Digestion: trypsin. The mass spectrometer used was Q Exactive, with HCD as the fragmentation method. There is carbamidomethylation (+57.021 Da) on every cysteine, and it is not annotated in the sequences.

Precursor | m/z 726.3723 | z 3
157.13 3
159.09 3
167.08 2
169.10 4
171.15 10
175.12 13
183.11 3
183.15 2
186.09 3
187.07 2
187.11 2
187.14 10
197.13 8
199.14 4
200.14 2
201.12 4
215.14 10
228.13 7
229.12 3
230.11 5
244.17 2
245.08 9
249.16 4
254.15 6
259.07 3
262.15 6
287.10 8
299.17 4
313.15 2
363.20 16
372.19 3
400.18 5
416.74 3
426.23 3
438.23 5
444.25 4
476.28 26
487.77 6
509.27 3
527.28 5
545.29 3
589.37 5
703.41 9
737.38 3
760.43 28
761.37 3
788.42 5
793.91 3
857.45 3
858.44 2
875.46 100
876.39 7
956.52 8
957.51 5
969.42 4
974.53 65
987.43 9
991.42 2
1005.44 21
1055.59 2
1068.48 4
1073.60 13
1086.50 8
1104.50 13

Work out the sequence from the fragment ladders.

Precursor (3+) at m/z 726.3723: neutral mass 2176.095 Da.

In the y series, reading runs from the C-terminus and begins at water plus a proton (19.018):
y1 175.12: +156.10 = R
y2 262.15: +87.03 = S
y3 363.20: +101.05 = T
y4 476.28: +113.08 = L/I
y5 589.37: +113.09 = L/I
y6 703.41: +114.04 = N
y7 760.43: +57.02 = G
y8 875.46: +115.03 = D
y9 974.53: +99.07 = V
y10 1073.60: +99.07 = V
Difference between MH+ and the last y ion: 1103.50 = a stretch that the mass alone does not identify

b ions in order from the N-terminus, measured from a proton (1.007):
b2 215.14: +214.13 = possibly L/I + T
b? 444.25: +229.11 = possibly Q + T
b? 545.29: +101.04 = T
b? 761.37: +216.08 = possibly D + T, or E + S
b? 876.39: +115.02 = D
b? 1005.44: +129.05 = E
b? 1104.50: +99.06 = V

These singly charged ions give only part of the sequence: <gap 214.13><gap 229.11>T<gap 216.08>DEVVVDGNLLTSR. L = Leu or Ile.

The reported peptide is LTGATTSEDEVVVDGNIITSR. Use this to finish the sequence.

214.13: LT, 214.132 by calculation
229.11: GAT, 229.106 by calculation
216.08: SE, 216.075 by calculation
The peptide's calculated mass is 2176.086 Da.

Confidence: confident
Peaks accounted for: internal VV-CO (171.15) | y_1 (175.12) | a_2 (187.14) | b_2-H2O (197.13) | internal VV (199.14) | internal NI-CO (200.14) | internal EV-CO (201.12) | b_2 (215.14) | internal NI (228.13) | internal EV (229.12) | internal TGA (230.11) | a_3 (244.17) | internal ED (245.08) | b_3-H2O (254.15) | y_2 (262.15) | internal DGN (287.10) | y_3 (363.20) | internal DGNI (400.18) | b_5-H2O (426.23) | y_8++ (438.23) | b_5 (444.25) | y_4 (476.28) | y_9++ (487.77) | b_6-H2O (527.28) | b_6 (545.29) | y_5 (589.37) | y_6 (703.41) | y_7 (760.43) | b_8 (761.37) | y_8-H2O (857.45) | y_8-NH3 (858.44) | y_8 (875.46) | b_9 (876.39) | y_9-H2O (956.52) | y_9-NH3 (957.51) | y_9 (974.53) | b_10-H2O (987.43) | b_10 (1005.44) | y_10-H2O (1055.59) | y_10 (1073.60) | b_11-H2O (1086.50) | b_11 (1104.50)